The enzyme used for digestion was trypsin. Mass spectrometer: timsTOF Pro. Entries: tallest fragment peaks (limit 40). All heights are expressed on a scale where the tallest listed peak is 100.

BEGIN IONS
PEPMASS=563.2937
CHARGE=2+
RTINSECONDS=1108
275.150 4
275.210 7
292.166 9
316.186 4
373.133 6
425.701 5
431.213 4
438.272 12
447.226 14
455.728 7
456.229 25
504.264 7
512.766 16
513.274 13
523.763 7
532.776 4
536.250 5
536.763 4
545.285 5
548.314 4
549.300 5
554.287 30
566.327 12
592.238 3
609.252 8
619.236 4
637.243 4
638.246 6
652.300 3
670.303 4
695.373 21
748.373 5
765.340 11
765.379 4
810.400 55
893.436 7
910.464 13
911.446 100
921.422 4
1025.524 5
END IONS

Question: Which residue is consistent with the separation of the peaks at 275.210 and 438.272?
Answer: The residue matching the gap of 163.062 is tyrosine (Y), residue mass 163.063.

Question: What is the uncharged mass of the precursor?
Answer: From (m/z − 1.00728) × 2 we get 1124.573 Da.

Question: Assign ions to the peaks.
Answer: 275.210 is y2 +KK | 438.272 is y3 +Y | 566.327 is y4 +Q | 695.373 is y5 +E | 810.400 is y6 +N[Deamidated] | 911.446 is y7 +T | 456.229 is y7^2 | 512.766 is y8^2 +L | 316.186 is b3 +TLT | 431.213 is b4 +N[Deamidated] | 549.300 is y4-17 | 893.436 is y7-18 | 447.226 is y7-18^2 | 504.264 is y8-17^2 | 670.303 is b6-18 | 554.287 is precursor-18^2 | 292.166 is internal YK | 373.133 is internal N[Deamidated]EQ

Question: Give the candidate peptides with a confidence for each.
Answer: TLTN[Deamidated]EQYKK
Confidence in the match: 99%

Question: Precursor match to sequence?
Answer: Error +1.3 ppm vs. calculated m/z 563.2930.

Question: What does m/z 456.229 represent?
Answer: The signal at m/z 456.229 corresponds to y7^2, namely the last 7 residues (TNEQYKK), charge 2+.

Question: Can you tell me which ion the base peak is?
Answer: The identity of the m/z 911.446 peak is y7: the last 7 residues (TNEQYKK), charge 1+.

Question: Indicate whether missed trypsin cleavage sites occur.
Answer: The number of missed sites is 1: after K8.